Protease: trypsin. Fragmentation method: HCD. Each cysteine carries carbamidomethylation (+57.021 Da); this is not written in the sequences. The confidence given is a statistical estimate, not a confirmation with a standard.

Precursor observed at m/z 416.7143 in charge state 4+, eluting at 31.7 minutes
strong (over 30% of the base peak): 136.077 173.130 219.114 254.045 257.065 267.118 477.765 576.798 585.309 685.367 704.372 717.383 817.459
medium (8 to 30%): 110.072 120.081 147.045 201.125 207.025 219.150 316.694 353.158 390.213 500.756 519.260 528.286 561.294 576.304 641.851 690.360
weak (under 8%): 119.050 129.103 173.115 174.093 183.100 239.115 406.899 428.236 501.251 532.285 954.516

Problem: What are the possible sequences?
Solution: YMSINTHLGKEQSR
P(correct): 99%
Close rivals: none

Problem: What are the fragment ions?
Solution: 390.213 y3, 519.260 y4, 704.372 y6, 817.459 y7, 954.516 y8, 477.765 y8++, 528.286 y9++, 585.309 y10++, 641.851 y11++, 428.236 y11+++, 685.367 y12++, 576.304 y10-H2O++, 576.798 y10-NH3++, 267.118 a2, 173.130 SI-CO internal, 201.125 SI internal, 239.115 TH internal, 353.158 NTH internal, 110.072 imm H, 136.077 imm Y

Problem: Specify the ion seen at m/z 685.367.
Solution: The peak at m/z 685.367 comes from y12++, that is, the last 12 residues (SINTHLGKEQSR), charge 2+.